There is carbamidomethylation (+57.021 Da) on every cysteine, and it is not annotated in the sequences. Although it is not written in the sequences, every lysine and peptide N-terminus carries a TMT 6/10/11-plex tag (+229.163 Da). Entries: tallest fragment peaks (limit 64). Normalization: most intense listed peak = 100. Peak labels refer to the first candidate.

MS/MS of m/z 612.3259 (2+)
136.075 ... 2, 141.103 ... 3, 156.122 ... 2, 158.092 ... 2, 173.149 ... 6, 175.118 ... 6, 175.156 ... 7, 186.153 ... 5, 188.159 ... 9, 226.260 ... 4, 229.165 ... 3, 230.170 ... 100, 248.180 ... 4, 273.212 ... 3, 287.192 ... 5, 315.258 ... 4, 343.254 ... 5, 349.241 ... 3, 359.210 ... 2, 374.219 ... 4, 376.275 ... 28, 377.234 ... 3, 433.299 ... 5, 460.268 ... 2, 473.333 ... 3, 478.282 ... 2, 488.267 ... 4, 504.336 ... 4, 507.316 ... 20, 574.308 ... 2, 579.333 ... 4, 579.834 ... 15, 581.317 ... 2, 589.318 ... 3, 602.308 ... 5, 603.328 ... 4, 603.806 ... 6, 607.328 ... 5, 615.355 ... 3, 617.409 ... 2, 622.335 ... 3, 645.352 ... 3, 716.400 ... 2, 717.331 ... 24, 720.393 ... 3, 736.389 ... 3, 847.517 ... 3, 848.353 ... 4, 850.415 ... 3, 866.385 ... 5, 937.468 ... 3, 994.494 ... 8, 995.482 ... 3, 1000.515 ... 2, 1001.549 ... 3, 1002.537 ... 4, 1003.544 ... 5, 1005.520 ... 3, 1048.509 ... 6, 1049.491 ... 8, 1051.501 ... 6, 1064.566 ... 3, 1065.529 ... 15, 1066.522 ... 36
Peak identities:
cleaved tag 230.170
b1 287.192
b2 374.219
y1 376.275
a3 460.268
b3 488.267
y2 507.316
b4 602.308
precursor-H2O++ 603.328
precursor-NH3++ 603.806
y3 622.335
b5 717.331
y4 736.389
y5 850.415
y6 937.468
Top candidate: GSNNDMK (confident, 99%)
Chemical formula: C44[13C]8H88N12[15N]2O17S
Precursor mass error: -0.8 ppm
Protein match: Box C/D snoRNA protein 1 (ZNHIT6, Q9NWK9)
Position in protein: 447-453
Protein's organism: Homo sapiens
Order not fixed by the main ion series: none

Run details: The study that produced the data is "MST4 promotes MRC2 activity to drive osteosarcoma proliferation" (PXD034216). Origin (species): Homo sapiens. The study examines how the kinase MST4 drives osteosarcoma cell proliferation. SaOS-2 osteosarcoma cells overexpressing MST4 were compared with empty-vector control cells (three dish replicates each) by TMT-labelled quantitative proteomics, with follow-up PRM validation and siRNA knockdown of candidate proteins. Sample details: strain: SaOS-2; material: osteosarcoma cells; tmt mix: MST4 overexpression and empty vector control, three replicates each. Digested with trypsin. Tandem mass spectra were obtained on Orbitrap Fusion by means of HCD fragmentation.